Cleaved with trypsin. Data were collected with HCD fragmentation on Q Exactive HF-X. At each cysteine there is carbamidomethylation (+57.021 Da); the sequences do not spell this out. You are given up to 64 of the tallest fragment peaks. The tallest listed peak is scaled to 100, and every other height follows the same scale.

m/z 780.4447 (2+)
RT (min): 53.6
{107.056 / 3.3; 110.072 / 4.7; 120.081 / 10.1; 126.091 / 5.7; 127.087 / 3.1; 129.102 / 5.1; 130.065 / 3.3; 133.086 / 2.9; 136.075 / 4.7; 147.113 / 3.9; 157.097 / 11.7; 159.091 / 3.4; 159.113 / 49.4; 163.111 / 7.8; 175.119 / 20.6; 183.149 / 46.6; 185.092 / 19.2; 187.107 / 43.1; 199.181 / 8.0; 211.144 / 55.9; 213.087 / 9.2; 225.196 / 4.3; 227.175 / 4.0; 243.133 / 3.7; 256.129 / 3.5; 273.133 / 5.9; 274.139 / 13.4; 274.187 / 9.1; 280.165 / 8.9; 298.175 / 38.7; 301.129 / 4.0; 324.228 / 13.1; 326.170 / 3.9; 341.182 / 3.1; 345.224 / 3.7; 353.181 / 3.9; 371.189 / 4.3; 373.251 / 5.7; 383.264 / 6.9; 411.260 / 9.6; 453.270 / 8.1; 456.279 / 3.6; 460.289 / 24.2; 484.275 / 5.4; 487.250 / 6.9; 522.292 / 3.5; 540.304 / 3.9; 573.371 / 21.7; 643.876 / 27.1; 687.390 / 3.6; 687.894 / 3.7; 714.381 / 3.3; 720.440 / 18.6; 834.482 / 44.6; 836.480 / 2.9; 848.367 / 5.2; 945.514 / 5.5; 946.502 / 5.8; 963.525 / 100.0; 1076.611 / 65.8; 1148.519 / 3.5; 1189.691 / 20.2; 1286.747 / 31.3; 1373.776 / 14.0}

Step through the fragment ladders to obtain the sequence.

The neutral mass is 1558.875 Da for the 2+ precursor at m/z 780.4447.

y fragments, read from the C-terminus, starting with one water and one proton (19.018):
y1 175.119: +156.101 = R
y2 274.187: +99.068 = V
y3 373.251: +99.064 = V
y4 460.289: +87.038 = S
y5 573.371: +113.082 = L/I
y6 720.440: +147.069 = F
y7 834.482: +114.042 = N
y8 963.525: +129.043 = E
y9 1076.611: +113.086 = L/I
y10 1189.691: +113.080 = L/I
y11 1286.747: +97.056 = P
y12 1373.776: +87.029 = S
Whole peptide (MH+) minus the last y ion: 186.11 = possibly S + V

The b ions, taken from the N-terminus, build up from a proton (1.007):
b2 187.107: +186.100 = possibly S + V
b3 274.139: +87.032 = S
b4 371.189: +97.050 = P
b5 484.275: +113.086 = L/I

Partial sequence: [gap 186.100]SPLLENFLSVVR. L is written for L/I.

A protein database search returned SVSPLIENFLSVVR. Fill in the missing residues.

186.100 = SV (calculated 186.100)
The whole peptide comes to 1558.872 Da, against 1558.875 measured.

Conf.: confident, 99%
Identified fragments:
- 175.119: y1+
- 274.187: y2+
- 373.251: y3+
- 460.289: y4+
- 573.371: y5+
- 720.440: y6+
- 834.482: y7+
- 963.525: y8+
- 1076.611: y9+
- 1189.691: y10+
- 1286.747: y11+
- 643.876: y11++
- 1373.776: y12+
- 687.390: y12++
- 187.107: b2+
- 274.139: b3+
- 371.189: b4+
- 484.275: b5+
- 945.514: y8-H2O+
- 946.502: y8-NH3+
- 256.129: b3-H2O+
- 353.181: b4-H2O+
- 159.113: a2+
- 456.279: a5+
- 157.097: internal-SP-CO
- 183.149: internal-PL-CO
- 185.092: internal-SP
- 199.181: internal-LI-CO
- 211.144: internal-PL
- 227.175: internal-LI
- 243.133: internal-IE
- 280.165: internal-SPL-H2O
- 298.175: internal-SPL
- 324.228: internal-PLI
- 411.260: internal-SPLI
- 453.270: internal-PLIE
- 714.381: internal-PLIENF
- 120.081: immonium F
- 687.894: y12++ isotope